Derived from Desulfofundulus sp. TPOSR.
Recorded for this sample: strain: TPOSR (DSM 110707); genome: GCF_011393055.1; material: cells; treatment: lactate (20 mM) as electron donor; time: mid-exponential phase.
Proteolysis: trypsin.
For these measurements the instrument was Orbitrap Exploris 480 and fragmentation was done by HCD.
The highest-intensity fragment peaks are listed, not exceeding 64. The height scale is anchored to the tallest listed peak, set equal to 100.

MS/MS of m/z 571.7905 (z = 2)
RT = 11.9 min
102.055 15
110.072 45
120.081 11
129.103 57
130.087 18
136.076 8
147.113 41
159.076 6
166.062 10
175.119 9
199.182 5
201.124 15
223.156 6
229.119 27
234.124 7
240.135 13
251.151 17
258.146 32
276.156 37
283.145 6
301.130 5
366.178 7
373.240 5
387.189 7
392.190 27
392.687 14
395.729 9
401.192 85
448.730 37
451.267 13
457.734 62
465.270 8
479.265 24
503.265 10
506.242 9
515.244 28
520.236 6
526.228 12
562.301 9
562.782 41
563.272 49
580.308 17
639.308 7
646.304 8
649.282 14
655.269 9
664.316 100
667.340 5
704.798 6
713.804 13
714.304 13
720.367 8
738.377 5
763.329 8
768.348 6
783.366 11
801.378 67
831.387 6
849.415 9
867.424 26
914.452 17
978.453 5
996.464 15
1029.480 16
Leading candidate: not identified
Precursor neutral mass: 1141.566 Da